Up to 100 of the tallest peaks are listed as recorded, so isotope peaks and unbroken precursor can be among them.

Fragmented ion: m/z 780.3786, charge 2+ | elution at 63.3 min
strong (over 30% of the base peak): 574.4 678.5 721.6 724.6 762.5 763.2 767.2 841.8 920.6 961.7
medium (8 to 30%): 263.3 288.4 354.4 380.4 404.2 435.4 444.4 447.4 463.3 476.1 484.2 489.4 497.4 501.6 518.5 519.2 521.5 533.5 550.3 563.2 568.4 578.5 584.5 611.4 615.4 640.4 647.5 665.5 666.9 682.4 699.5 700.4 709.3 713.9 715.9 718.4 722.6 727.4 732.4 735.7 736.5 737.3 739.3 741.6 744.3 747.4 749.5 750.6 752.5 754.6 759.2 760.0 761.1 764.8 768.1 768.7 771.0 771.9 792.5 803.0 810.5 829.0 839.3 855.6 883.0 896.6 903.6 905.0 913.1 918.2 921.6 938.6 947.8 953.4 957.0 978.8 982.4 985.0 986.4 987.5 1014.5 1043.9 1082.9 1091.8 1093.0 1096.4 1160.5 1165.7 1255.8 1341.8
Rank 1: KFNALFAQGNYSEA (prob. 99%)
Theoretical neutral mass: 1558.7416 Da; Share of listed intensity explained: 20%; Bond coverage: 6 of 13; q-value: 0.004; Protein: Clathrin heavy chain 1 (CLTC, Q00610); Organism: Homo sapiens; Cleavage: one end was not made by the enzyme; Stretches of unproven order: K1-L5, G9-N10, Y11-S12, E13-A14
Interpreted peaks:
ion	m/z
b4-NH3	444.4
b5	574.4
y6	640.4
b6	721.6
b6+i	722.6
b7	792.5
y8	839.3
b8-NH3	903.6
b8	920.6
b8+i	921.6
y9	986.4
b10	1091.8
b12	1341.8

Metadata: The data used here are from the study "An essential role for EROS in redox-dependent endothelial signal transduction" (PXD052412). Species: Homo sapiens. Recorded for this sample: strain: HUVEC; material: cells. Digestion protease: trypsin. Instrument: LTQ Orbitrap Elite (fragmentation by CID). Low-resolution MS/MS; allow 0.5 m/z on fragment masses.